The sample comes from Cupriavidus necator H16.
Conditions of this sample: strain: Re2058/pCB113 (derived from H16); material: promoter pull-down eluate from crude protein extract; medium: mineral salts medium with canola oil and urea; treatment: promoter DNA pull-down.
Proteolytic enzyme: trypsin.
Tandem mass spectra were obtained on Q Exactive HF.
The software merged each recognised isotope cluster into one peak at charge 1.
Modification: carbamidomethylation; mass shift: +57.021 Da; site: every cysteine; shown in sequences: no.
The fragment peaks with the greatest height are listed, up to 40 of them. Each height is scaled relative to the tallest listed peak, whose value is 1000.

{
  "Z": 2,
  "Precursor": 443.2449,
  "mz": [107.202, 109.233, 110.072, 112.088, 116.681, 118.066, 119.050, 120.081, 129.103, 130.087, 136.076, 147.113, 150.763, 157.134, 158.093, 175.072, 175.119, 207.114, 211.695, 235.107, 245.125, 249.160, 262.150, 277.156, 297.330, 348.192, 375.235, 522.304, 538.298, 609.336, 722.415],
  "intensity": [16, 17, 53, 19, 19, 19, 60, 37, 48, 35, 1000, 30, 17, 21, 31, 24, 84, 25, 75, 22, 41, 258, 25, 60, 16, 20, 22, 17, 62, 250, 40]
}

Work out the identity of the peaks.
[(175.119, "y1 +R"), (262.150, "y2 +S"), (375.235, "y3 +I"), (538.298, "y4 +Y"), (609.336, "y5 +A"), (722.415, "y6 +L"), (277.156, "b2 +YL"), (348.192, "b3 +A"), (158.093, "y1-NH3"), (245.125, "y2-NH3"), (249.160, "a2"), (207.114, "internal-AY-CO"), (235.107, "internal-AY"), (112.088, "immonium R-NH3"), (136.076, "immonium Y")]

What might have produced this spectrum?
YLAYISR (confident)

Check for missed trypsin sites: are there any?
There are none.